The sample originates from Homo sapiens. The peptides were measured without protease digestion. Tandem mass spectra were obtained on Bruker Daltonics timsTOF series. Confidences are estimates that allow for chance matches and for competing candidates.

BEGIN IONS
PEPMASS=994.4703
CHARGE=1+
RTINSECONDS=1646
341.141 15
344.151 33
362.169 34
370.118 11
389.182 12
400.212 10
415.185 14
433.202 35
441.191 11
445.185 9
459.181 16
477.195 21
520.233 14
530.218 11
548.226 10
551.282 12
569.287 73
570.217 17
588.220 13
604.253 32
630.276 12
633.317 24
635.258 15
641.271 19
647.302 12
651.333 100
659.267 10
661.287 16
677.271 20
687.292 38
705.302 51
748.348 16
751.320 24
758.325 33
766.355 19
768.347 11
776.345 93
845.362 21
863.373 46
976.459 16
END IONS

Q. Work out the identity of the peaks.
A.
| m/z | ion |
|---|---|
| 651.333 | y6 |
| 766.355 | y7 |
| 344.151 | b3 |
| 441.191 | b4 |
| 604.253 | b5 |
| 705.302 | b6 |
| 776.345 | b7 |
| 863.373 | b8 |
| 633.317 | y6-18 |
| 748.348 | y7-18 |
| 687.292 | b6-18 |
| 758.325 | b7-18 |
| 845.362 | b8-18 |
| 976.459 | prec-18 |
| 362.169 | PYT internal |
| 433.202 | PYTA internal |
| 477.195 | DPYT internal |
| 520.233 | PYTAS internal |

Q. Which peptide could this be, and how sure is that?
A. VEDPYTASL (high)

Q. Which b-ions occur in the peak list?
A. b3, b4, b5, b6, b7 and b8.

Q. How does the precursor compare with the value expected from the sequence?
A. Calc. m/z 994.4728, error -2.5 ppm.

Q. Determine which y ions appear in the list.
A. y6 and y7.